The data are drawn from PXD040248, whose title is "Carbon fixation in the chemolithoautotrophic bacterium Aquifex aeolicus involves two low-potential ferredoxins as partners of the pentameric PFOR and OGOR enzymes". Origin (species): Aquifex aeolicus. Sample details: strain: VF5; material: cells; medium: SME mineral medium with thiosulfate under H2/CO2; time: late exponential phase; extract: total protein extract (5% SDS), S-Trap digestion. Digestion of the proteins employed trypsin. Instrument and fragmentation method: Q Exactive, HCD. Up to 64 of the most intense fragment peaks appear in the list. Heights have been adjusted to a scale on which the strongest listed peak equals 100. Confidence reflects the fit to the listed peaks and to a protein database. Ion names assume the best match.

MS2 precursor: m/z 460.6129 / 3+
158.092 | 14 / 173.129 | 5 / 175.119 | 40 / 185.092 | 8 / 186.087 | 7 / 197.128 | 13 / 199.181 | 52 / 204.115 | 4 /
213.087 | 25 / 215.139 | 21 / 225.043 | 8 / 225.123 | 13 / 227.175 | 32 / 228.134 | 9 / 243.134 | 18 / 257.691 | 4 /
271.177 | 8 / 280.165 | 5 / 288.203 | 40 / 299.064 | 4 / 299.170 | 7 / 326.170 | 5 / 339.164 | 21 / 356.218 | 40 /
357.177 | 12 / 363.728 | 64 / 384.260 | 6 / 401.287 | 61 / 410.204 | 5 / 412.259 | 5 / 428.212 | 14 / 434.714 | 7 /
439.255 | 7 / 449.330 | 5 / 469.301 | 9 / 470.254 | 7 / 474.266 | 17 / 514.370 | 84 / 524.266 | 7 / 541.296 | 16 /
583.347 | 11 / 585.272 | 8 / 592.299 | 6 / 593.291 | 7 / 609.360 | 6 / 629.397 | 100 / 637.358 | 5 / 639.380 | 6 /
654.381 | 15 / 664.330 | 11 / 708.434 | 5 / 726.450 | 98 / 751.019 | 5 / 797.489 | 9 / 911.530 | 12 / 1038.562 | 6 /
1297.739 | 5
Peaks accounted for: 175.119 y1, 288.203 y2, 401.287 y3, 514.370 y4, 257.691 y4++, 629.397 y5, 726.450 y6, 363.728 y6++, 797.489 y7, 911.530 y8, 227.175 b2, 356.218 b3, 469.301 b4, 583.347 b5, 654.381 b6, 158.092 y1-NH3, 271.177 y2-NH3, 384.260 y3-NH3, 708.434 y6-H2O, 637.358 b6-NH3, 199.181 a2, 185.092 int(PD-CO), 186.087 int(NA), 213.087 int(PD), 215.139 int(IE-CO), 225.123 int(IE-H2O), 228.134 int(LN), 243.134 int(IE), 299.170 int(LNA), 326.170 int(PDI), 339.164 int(ELN-H2O), 357.177 int(ELN), 428.212 int(ELNA), 439.255 int(PDII)
Interpretation: LIELNAPDIIIR
ID confidence: very strong
Molecular formula: C63H110N16O18; Calculated monoisotopic mass: 1378.8184 Da; Mass error: -1.1 ppm; Organism: Aquifex aeolicus; Observed mass: 1378.817 Da